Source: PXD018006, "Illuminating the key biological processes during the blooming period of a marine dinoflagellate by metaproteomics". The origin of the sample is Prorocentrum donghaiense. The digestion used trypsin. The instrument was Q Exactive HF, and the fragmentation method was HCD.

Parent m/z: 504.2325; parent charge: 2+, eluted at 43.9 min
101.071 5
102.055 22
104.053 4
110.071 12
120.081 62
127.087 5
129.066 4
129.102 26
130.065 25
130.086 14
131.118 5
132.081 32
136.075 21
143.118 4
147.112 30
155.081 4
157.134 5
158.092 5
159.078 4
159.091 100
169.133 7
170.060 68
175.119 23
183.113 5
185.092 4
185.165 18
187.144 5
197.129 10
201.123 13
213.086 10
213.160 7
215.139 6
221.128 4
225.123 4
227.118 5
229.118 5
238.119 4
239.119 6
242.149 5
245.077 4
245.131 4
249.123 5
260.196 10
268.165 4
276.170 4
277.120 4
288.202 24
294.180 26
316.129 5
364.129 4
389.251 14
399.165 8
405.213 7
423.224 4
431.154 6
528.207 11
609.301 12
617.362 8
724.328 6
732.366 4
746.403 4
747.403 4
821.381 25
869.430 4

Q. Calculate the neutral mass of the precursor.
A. 1006.450 Da = 2 × (m/z − 1.00728).

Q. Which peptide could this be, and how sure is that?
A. WPDWEFK
Estimated probability: 0.99
Lower-ranked matches: none

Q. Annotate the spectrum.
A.
ion	m/z
imm(W)	159.091
imm(F)	120.081
y1	147.112
y2	294.180
y1-H2O	129.102
y6	821.381
imm(E)	102.055
y1-NH3	130.086
y4	609.301
internal-PDWE	528.207
b3	399.165
y3-H2O	405.213
y5	724.328
internal-DWE	431.154
y2-H2O	276.170
y3	423.224

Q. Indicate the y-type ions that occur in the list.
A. y1, y2, y3, y4, y5 and y6.

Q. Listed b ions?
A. b3.